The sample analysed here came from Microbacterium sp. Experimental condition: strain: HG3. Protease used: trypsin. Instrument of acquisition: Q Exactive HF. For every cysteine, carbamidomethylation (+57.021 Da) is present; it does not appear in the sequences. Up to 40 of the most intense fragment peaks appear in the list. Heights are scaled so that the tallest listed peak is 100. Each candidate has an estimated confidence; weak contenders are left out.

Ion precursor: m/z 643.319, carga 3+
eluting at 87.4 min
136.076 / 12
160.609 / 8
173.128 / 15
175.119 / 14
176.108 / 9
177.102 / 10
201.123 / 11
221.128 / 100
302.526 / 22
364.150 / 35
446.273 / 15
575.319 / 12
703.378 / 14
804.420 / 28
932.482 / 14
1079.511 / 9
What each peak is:
mz,ion
175.119,y1+
446.273,y4+
575.319,y5+
703.378,y6+
804.420,y7+
932.482,y8+
1079.511,y9+
364.150,b3+
221.128,a2+
Candidate sequences:
1. TFDLTTAVM(ox)QTQEGLTR | 99%
PTMs: oxidation on M9; Bond coverage: 8 of 16; Order not fixed by the main ion series: T1-D3, L4-V8, G14-T16